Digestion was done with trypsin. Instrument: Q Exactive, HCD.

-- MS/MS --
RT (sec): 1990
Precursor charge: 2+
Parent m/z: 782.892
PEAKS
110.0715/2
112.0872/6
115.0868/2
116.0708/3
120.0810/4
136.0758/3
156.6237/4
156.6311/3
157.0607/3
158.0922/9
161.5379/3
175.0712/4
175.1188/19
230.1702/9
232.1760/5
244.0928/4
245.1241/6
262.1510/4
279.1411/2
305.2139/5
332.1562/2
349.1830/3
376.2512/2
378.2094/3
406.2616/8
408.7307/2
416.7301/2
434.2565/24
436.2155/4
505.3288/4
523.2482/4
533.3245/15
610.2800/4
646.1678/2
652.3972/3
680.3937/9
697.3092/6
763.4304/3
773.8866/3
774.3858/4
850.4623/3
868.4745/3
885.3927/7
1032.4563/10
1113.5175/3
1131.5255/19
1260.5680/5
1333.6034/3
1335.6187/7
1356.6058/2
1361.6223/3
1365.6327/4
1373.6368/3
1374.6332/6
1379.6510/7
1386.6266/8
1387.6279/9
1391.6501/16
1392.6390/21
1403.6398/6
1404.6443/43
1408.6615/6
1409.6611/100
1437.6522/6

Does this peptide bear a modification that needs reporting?
Yes. Modification(s): a TMTpro tag on the N-terminus.

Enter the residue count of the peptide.
A total of 12 residues.

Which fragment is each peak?
175.1188 -> y1 | 262.1510 -> y2 | 349.1830 -> y3 | 436.2155 -> y4 | 523.2482 -> y5 | 610.2800 -> y6 | 697.3092 -> y7 | 885.3927 -> y9 | 1032.4563 -> y10 | 1131.5255 -> y11 | 434.2565 -> b1 | 533.3245 -> b2 | 680.3937 -> b3 | 868.4745 -> b5 | 158.0922 -> y1-NH3 | 245.1241 -> y2-NH3 | 332.1562 -> y3-NH3 | 1113.5175 -> y11-H2O | 763.4304 -> b4-H2O | 850.4623 -> b5-H2O | 406.2616 -> a1 | 505.3288 -> a2 | 652.3972 -> a3 | 773.8866 -> precursor-H2O 2+ | 774.3858 -> precursor-NH3 2+ | 112.0872 -> immonium R-NH3 | 120.0810 -> immonium F | 305.2139 -> whole tag

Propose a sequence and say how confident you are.
1) (tmtpro)-EVFTSSSSSSSR, probability 99%

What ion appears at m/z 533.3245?
m/z 533.3245 is identified as b2, representing the first 2 residues (EV), charge 1+.

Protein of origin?
Keratin, type I cytoskeletal 16 (KRT16, P08779), residues 442 to 453.

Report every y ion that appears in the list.
y1, y2, y3, y4, y5, y6, y7, y9, y10 and y11.